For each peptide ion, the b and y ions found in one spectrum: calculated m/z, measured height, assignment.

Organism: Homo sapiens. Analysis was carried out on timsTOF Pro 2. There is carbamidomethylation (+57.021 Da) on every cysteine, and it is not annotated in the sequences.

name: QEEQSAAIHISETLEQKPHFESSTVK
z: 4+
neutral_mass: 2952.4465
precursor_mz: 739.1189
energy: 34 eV
masses: [246.18, 387.15, 434.26, 516.26, 650.34, 662.31, 708.86, 712.84, 797.40, 815.93, 880.45, 897.93, 923.96, 934.46, 1031.52, 1049.03, 1287.67]
heights: [39, 66, 21, 41, 32, 40, 59, 53, 53, 100, 49, 41, 20, 9, 8, 24, 18]
ion: ["y2", "b3", "y4", "y9++", "y6", "b12++", "y12++", "b13++", "y7", "y14++", "y15++", "b16++", "y16++", "y8", "y9", "y18++", "y11"]

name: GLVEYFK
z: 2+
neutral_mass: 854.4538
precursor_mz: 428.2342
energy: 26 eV
masses: [294.18, 399.22, 457.24, 586.29, 685.36]
heights: [28, 26, 38, 91, 100]
ion: ["y2", "b4", "y3", "y4", "y5"]

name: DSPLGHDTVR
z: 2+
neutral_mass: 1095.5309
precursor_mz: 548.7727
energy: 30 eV
masses: [413.20, 470.22, 490.26, 607.28, 627.32, 684.34, 722.31, 797.43, 894.48]
heights: [55, 26, 75, 69, 48, 75, 65, 100, 27]
ion: ["b4", "b5", "y4", "b6", "y5", "y6", "b7", "y7", "y8"]

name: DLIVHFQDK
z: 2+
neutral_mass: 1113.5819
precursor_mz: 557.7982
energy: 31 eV
masses: [262.14, 342.20, 537.27, 578.33, 674.33, 725.40, 773.39, 853.46, 886.48, 968.48]
heights: [100, 59, 79, 70, 82, 44, 53, 58, 50, 20]
ion: ["y2", "b3", "y4", "b5", "y5", "b6", "y6", "b7", "y7", "b8"]